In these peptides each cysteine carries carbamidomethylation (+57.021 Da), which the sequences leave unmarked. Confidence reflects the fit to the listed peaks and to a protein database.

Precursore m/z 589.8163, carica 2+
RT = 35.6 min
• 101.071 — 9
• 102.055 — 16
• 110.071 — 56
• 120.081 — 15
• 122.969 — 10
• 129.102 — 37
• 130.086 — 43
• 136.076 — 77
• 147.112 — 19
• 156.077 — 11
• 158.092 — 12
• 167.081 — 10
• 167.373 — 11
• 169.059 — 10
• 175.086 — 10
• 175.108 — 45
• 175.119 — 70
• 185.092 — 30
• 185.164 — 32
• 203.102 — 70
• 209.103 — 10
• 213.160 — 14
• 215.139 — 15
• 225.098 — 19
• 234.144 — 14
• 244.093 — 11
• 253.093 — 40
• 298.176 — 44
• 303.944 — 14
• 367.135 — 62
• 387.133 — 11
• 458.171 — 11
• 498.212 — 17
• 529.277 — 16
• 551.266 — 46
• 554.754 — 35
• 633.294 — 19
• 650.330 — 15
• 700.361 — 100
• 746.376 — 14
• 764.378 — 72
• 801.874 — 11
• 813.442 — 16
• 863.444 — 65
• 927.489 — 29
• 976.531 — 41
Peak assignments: 764.378 [y7] | 203.102 [b2] | 863.444 [y8] | 551.266 [y5] | 175.108 [a2] | 298.176 [b3-H2O] | 130.086 [y1-NH3] | 976.531 [y9] | 129.102 [y1-H2O] | 185.164 [int(IV-CO)] | 185.092 [b2-H2O] | 147.112 [y1] | 102.055 [Imm-E] | 215.139 [int(TI)] | 650.330 [y6] | 234.144 [y2] | 213.160 [int(IV)]
Best match: TTIVNVSTESK, 99%
Chemical formula: C49H87N13O20 | Source protein: Osmosensitive cation channel TMEM63C (Tmem63c, Q8CBX0) | Residues: 171-181 | Protein's organism: Mus musculus
Looks chimeric with: DHNIPGELER, 2+, precursor 590.29. Ions: 175.119 [y1] | 253.093 [b2] | 367.135 [b3] | 700.361 [y6] | 813.442 [y7] | 927.489 [y8]

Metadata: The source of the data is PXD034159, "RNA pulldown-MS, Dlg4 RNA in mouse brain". The material is from Mus musculus. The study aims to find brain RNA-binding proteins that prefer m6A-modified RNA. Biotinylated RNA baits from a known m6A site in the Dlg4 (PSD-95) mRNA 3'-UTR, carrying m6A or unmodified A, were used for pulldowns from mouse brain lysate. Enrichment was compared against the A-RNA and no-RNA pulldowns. The sample: material: brain lysate; extract: RNA pulldown eluate (biotin elution). The protease here was trypsin. The experiment used Q Exactive HF as its mass spectrometer.